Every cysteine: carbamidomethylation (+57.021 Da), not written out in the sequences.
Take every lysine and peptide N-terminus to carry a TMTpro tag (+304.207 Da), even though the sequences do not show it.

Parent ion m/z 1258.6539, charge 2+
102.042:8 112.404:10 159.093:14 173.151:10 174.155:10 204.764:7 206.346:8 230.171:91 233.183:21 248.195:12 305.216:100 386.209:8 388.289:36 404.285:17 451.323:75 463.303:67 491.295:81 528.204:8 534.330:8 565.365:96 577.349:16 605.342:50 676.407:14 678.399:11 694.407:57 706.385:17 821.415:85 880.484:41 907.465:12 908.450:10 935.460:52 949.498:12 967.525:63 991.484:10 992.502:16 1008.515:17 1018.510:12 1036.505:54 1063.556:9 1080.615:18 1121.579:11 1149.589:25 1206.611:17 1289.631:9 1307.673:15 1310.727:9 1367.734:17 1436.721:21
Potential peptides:
* WNTDNTLGTEISWENK	near certain, 99%
Modified residues: only the fixed ones
Formula: C99[13C]14H172N24[15N]4O36
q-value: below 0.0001
Organism: Mus musculus
Measured neutral mass: 2515.293 Da
Fragment ions: immonium W = 159.093 | cleaved tag = 305.216 | y(1) = 451.323 | a(1) = 463.303 | b(1) = 491.295 | y(2) = 565.365 | a(2) = 577.349 | b(2) = 605.342 | y(3)-H2O = 676.407 | a(3) = 678.399 | y(3) = 694.407 | b(3) = 706.385 | b(4) = 821.415 | y(4) = 880.484 | a(5) = 907.465 | b(5) = 935.460 | y(5)-H2O = 949.498 | y(5) = 967.525 | a(6) = 1008.515 | b(6)-H2O = 1018.510 | b(6) = 1036.505 | y(6) = 1080.615 | b(7) = 1149.589 | b(8) = 1206.611 | b(9)-H2O = 1289.631 | b(9) = 1307.673 | y(9) = 1367.734 | b(10) = 1436.721

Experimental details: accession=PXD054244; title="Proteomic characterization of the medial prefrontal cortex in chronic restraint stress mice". Organism of origin: Mus musculus. Sample conditions: material: medial prefrontal cortex. Protease: trypsin. Note that the instrument was Orbitrap Fusion Lumos.